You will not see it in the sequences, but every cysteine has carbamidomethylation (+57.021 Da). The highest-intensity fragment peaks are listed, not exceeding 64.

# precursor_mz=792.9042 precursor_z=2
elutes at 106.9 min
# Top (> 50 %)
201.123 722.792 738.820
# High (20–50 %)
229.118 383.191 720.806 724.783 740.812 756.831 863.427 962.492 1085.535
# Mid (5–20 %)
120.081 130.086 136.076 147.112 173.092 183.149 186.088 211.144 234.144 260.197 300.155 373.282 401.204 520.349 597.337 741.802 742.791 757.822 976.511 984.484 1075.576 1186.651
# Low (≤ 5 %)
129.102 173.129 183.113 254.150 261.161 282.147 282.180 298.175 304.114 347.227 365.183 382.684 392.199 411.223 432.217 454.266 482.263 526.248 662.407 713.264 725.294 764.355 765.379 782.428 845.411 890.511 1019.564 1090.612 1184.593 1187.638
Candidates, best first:
1) DLATVTSDMMFLLK - 99%
Theoretical neutral mass: 1583.7939 Da
Precursor error: -0.0 ppm
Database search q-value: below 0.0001
Measured neutral mass: 1583.794 Da
Residues whose order the peaks leave open: D1-L2, S7-D8
Peaks accounted for:
147.11	y1
260.20	y2
373.28	y3
520.35	y4
782.43	y6
984.48	y8
1085.54	y9
1184.59	y10
229.12	b2
300.16	b3
401.20	b4
129.10	y1-H2O
130.09	y1-NH3
282.15	b3-H2O
383.19	b4-H2O
482.26	b5-H2O
201.12	a2
304.11	int. TSD
392.20	int. MFL
120.08	imm F
Another precursor seems to contribute: VPTAHLEDVLPLAEDITTILSK (3+, m/z 792.44): y2 234.14, b3 298.18, y3 347.23, y6 662.41, b8 863.43, b9 962.49, y9 1019.56, b10 1075.58

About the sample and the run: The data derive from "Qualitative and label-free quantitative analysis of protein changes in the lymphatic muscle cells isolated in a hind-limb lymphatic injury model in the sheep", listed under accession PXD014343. The sample was taken from Ovis aries. In a sheep model of lymphatic injury, one of two parallel hind-limb lymphatic collecting vessels was ligated while the contralateral limb served as internal control. Lymphatic muscle cells were grown out from remodeled and control vessels, pooled by leg of origin across three sheep, and compared by label-free bottom-up proteomics to assess mitochondrial dysfunction and oxidative stress. Sample conditions: material: primary lymphatic muscle cells (cultured); medium: DMEM high glucose with 10% fetal bovine serum; pooling: cells pooled from three sheep by leg of origin. Digested with trypsin. MS instrument: Q Exactive.